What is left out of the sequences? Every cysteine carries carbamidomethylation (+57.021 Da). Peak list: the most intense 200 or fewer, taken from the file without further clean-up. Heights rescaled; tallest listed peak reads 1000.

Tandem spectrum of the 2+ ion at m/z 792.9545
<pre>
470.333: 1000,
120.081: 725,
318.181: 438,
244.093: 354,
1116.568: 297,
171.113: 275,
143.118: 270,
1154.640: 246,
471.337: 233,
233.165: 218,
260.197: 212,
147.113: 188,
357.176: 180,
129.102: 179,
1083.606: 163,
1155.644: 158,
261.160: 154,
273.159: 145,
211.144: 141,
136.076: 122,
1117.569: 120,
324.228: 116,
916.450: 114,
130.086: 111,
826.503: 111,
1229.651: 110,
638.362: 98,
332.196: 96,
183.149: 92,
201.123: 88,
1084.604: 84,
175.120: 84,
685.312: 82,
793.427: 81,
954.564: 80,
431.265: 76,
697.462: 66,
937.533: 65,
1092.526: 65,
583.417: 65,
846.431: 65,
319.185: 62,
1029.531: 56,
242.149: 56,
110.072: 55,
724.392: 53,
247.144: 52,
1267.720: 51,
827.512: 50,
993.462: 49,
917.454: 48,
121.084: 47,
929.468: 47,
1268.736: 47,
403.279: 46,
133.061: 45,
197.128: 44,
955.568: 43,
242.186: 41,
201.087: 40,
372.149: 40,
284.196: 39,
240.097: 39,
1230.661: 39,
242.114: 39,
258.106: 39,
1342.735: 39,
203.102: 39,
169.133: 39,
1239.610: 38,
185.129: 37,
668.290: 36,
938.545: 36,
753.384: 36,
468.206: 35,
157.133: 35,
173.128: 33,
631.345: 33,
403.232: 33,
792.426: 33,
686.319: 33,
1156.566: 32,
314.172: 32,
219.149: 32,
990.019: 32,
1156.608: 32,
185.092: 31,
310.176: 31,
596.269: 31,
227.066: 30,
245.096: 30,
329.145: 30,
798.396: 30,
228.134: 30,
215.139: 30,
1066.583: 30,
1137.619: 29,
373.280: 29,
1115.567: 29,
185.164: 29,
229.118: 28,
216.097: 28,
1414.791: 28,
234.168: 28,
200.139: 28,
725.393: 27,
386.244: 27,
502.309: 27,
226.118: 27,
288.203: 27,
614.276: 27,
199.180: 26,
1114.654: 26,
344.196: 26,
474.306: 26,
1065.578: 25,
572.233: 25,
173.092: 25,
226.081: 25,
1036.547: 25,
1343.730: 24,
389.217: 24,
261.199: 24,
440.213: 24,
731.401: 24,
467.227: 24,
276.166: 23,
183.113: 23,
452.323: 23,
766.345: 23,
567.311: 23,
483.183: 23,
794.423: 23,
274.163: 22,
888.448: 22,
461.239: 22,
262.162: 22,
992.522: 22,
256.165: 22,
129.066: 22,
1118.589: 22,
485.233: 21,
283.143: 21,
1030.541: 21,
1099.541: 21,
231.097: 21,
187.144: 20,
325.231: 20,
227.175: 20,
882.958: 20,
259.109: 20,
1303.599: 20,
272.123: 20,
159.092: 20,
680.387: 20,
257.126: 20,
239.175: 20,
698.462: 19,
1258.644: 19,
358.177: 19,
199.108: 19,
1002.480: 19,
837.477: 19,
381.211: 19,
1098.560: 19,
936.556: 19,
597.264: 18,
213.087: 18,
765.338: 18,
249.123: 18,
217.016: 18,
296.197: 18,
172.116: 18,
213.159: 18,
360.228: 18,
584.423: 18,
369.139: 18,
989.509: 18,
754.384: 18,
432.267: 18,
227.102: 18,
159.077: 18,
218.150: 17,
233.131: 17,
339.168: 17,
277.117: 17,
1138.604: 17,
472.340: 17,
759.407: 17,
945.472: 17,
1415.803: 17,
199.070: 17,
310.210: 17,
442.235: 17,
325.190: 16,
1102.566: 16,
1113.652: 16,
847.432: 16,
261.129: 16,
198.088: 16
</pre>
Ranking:
#1 AVFLAEQENIPILK	0.99
Mods: none
Mass error: +1.4 ppm
Bond coverage: 12 of 13
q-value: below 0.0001
From protein: Sodium/potassium-transporting ATPase subunit alpha (atp1a1a.1, Q9DGL6)
Residues: 434-447
Protein's organism: Danio rerio
Neutral mass: 1583.894 Da
Annotation:
120.08 imm(F)
121.08 imm(F) M+1
129.10 y1-H2O
130.09 y1-NH3
143.12 a2
147.11 y1
157.13 internal LA-CO
171.11 b2
172.12 b2 M+1
173.09 internal AE-CO
183.15 internal IP-CO
185.13 internal LA
199.18 internal IL-CO
200.14 internal NI-CO
201.09 internal AE
211.14 internal IP
219.15 internal VF-CO
227.18 internal IL
228.13 internal NI
233.17 internal FL-CO
234.17 internal FL-CO M+1
240.10 internal EQ-H2O
242.19 y2-H2O
247.14 internal VF
258.11 internal EQ
260.20 y2
261.16 internal FL
261.20 y2 M+1
262.16 internal FL M+1
314.17 internal LAE
318.18 b3
319.19 b3 M+1
324.23 internal IPI
325.23 internal IPI M+1
329.15 internal AEQ
332.20 internal FLA
360.23 internal VFL
372.15 internal QEN
373.28 y3
431.27 b4
432.27 b4 M+1
452.32 y4-H2O
461.24 internal FLAE
470.33 y4
471.34 y4 M+1
472.34 y4 M+2
485.23 internal QENI
583.42 y5
584.42 y5 M+1
631.35 b6
697.46 y6
698.46 y6 M+1
759.41 b7
826.50 y7
827.51 y7 M+1
888.45 b8
936.56 y8-H2O
937.53 y8-NH3
954.56 y8
955.57 y8 M+1
1002.48 b9
1066.58 y9-NH3
1083.61 y9
1084.60 y9 M+1
1115.57 b10
1137.62 y10-NH3
1154.64 y10
1155.64 y10 M+1
1267.72 y11
1414.79 y12
1415.80 y12 M+1
Further peaks fit a co-eluting peptide: DQLISLYDSFTKR, 2+, precursor 793.41. Ions: y1 175.12, b2 244.09, b3 357.18, y5 638.36, y6 753.38, y7 916.45, y8 1029.53, y9 1116.57, y10 1229.65, y11 1342.74

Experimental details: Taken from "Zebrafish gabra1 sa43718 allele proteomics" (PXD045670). The sample comes from Danio rerio. Sample conditions: material: whole brain homogenate. Peptides were generated by digestion with trypsin. Mass spectrometer used: Q Exactive.